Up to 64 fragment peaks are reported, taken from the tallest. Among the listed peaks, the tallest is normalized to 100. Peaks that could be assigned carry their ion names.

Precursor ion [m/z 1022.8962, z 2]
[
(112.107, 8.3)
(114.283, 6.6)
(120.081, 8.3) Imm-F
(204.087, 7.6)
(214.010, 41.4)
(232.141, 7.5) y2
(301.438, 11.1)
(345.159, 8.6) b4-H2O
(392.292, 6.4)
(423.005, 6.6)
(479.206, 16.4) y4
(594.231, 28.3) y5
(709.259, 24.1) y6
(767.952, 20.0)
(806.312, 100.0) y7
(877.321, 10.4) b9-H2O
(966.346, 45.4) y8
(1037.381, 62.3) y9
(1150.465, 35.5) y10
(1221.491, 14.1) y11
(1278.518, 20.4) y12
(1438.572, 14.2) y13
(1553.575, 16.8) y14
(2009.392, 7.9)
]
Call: GFTGEDC[Carbamidomethyl]GALAC[Carbamidomethyl]PN[Deamidated]DC[Carbamidomethyl]SGR
ID confidence: 99%
Could also be: -
Monoisotopic mass: 2043.7721 Da
Mass error: +2.8 ppm
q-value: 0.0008
Taxon: Danio rerio
Observed mass: 2043.778 Da
Stretches of unproven order: G1-E5, C16-S17, G18-R19

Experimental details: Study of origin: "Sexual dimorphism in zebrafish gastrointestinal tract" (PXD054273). Origin (species): Danio rerio. The proteins were cleaved with trypsin. Spectra were recorded on Q Exactive HF using HCD fragmentation.